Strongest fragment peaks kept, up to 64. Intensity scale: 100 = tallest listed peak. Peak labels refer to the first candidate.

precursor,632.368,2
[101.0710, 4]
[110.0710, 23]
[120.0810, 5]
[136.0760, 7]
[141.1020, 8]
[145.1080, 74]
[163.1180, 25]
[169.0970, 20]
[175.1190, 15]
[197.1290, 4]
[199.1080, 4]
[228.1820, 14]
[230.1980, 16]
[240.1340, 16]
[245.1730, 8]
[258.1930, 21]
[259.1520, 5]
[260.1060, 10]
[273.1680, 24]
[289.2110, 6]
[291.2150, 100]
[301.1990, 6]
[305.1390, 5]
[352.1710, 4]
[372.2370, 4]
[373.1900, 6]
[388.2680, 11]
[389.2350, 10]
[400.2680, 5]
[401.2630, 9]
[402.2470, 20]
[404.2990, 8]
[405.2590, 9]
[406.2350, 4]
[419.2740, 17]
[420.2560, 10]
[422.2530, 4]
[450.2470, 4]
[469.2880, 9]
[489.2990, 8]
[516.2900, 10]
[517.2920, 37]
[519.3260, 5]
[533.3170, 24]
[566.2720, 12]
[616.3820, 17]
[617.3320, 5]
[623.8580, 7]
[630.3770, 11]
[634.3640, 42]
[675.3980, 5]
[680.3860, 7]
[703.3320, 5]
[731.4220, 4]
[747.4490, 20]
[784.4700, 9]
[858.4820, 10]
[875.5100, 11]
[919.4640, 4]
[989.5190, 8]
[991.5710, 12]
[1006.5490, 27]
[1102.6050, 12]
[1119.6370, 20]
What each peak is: 291.2150 = y1 +K(+144.10) | 419.2740 = y2 +Q | 533.3170 = y3 +N | 634.3640 = y4 +T | 747.4490 = y5 +I | 875.5100 = y6 +Q | 1006.5490 = y7 +M | 258.1930 = b1 +(+144.10)-I | 389.2350 = b2 +M | 517.2920 = b3 +Q | 630.3770 = b4 +I | 731.4220 = b5 +T | 401.2630 = y2-H2O | 402.2470 = y2-NH3 | 516.2900 = y3-NH3 | 617.3320 = y4-NH3 | 858.4820 = y6-NH3 | 989.5190 = y7-NH3 | 230.1980 = a1 | 489.2990 = a3 | 623.8580 = prec-NH3²⁺ | 260.1060 = internal MQ | 373.1900 = internal MQI | 101.0710 = imm Q | 145.1080 = cleaved tag
Proposed sequence: (+144.10)-IMQITNQK(+144.10)
Certainty: 0.99
Modifications: an iTRAQ 4-plex tag on the N-terminus and an iTRAQ 4-plex tag on K8
Calculated mass: 1262.7260 Da
Intensity explained: 58%
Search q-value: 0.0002
Taxon: Mus musculus

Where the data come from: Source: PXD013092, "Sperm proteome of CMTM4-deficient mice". Sample origin: Mus musculus. Conditions of this sample: material: sperm; itraq mix: Cmtm4 knockout and wild type. Digestion of the proteins employed trypsin. The peptides were measured on Q Exactive.